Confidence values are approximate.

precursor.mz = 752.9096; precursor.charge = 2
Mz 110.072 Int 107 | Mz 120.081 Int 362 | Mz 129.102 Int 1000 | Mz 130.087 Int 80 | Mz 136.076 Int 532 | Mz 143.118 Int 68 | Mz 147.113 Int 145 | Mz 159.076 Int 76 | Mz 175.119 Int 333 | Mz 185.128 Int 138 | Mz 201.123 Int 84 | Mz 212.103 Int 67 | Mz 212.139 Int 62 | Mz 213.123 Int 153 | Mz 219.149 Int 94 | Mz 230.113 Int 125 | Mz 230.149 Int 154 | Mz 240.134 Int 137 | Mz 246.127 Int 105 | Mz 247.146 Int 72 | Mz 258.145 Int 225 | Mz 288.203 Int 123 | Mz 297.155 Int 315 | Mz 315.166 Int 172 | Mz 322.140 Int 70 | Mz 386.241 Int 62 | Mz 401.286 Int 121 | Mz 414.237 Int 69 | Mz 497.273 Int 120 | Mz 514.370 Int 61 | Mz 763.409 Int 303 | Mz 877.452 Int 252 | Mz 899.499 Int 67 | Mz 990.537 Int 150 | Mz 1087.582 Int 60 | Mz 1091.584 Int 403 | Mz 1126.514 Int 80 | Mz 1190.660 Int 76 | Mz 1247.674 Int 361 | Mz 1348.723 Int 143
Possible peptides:
#1 (cam)-VTGVTLNPYQVTR (80%)
Fragment ions:
129.102	a1
136.076	immonium Y
159.076	int TG
175.119	y1
201.123	int VT
212.103	int NP
230.149	a2
240.134	b2-H2O
258.145	b2
297.155	b3-H2O
315.166	b3
386.241	a4
414.237	b4
497.273	b5-H2O
763.409	y6
877.452	y7
990.537	y8
1091.584	y9
1190.660	y10
1247.674	y11
1348.723	y12

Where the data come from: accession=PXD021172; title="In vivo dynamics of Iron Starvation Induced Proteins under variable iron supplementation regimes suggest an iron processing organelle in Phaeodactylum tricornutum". The sample was taken from Phaeodactylum tricornutum. Sample conditions: material: cells. Protein digestion was performed with trypsin. Tandem mass spectra were obtained on Q Exactive Plus.